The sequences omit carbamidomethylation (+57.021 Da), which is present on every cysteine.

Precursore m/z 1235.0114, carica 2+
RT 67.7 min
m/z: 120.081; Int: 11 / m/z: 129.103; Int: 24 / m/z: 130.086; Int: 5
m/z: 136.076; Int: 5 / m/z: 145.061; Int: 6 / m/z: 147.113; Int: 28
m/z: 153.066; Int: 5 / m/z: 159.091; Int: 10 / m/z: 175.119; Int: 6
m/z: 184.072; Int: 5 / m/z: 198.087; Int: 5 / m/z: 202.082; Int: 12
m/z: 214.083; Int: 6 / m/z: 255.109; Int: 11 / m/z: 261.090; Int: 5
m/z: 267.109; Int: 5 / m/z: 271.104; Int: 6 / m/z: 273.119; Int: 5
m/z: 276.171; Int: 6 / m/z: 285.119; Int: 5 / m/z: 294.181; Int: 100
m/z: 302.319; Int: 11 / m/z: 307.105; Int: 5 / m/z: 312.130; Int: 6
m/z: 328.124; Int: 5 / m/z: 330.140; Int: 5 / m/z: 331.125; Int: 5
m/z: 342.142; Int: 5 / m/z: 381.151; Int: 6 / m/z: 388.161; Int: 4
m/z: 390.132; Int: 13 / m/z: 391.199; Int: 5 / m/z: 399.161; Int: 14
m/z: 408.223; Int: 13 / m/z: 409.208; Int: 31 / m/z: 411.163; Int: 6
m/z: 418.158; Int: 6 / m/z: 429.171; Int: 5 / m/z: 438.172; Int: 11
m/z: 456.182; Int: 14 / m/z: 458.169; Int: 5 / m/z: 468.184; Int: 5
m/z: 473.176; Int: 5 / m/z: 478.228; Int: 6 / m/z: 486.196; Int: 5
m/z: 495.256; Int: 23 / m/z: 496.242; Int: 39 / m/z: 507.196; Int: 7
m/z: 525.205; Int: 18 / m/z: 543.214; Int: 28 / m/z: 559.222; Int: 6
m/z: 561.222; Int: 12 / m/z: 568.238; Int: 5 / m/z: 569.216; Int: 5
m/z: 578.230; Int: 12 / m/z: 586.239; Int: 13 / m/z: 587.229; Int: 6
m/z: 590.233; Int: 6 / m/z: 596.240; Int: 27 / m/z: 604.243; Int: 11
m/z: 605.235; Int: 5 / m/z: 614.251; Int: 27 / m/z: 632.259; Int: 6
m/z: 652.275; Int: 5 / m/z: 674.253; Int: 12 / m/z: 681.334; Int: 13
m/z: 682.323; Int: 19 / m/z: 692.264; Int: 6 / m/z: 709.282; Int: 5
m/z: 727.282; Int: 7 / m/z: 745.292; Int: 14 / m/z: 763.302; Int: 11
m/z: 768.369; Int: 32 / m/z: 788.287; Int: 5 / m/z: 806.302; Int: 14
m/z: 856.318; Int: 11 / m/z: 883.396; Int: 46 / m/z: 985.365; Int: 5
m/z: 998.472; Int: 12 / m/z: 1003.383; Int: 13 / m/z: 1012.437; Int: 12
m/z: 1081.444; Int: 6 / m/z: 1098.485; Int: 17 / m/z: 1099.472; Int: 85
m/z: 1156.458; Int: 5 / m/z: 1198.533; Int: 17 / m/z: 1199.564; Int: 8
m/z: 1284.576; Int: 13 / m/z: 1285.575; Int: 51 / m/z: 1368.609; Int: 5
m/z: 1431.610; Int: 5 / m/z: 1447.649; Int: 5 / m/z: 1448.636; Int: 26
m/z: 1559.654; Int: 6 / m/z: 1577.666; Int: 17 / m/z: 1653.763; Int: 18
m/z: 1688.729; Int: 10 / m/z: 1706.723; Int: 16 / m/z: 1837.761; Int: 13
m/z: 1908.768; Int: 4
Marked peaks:
ion	m/z
y1	147.113
y2	294.181
y3	408.223
y4	495.256
y5	681.334
y6	768.369
y7	883.396
y8	1012.437
y9	1099.472
y10	1198.533
y11	1285.575
y12	1448.636
y13	1577.666
y14	1706.723
y15	1837.761
y16	1908.768
b4	273.119
b5	330.140
b8	561.222
b9	632.259
b10	763.302
y1-18	129.103
y1-17	130.086
y2-18	276.171
y3-17	391.199
y4-17	478.228
y9-18	1081.444
y12-17	1431.610
y13-18	1559.654
y14-18	1688.729
b4-18	255.109
b5-18	312.130
b6-18	399.161
b7-18	456.182
b8-18	543.214
b9-18	614.251
b10-18	745.292
b12-18	1003.383
int(GS)	145.061
int(SN-18)	184.072
int(SN)	202.082
int(ME)	261.090
int(WSN)	388.161
int(MEE)	390.132
imm. F	120.081
imm. Y	136.076
imm. W	159.091
Call: AGGSGSGSAMEEYSVSEN[Deamidated]SWSNFK (90%) / AGGSGSGSAMEEYSVSENSWSN[Deamidated]FK (10%)
Monoisotopic mass: 2468.0074 Da | Intensity explained: 62% | Bonds covered: 18 of 23 | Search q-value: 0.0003 | Taxon: Mus musculus | Stretches of unproven order: A1-S4, S6-S8

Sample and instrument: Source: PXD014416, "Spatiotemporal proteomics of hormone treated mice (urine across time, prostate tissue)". Taxonomy: Mus musculus. Recorded for this sample: material: prostate; treatment: untreated; time: 8 weeks. Digestion protease: trypsin. Run on Q Exactive, fragmented with HCD.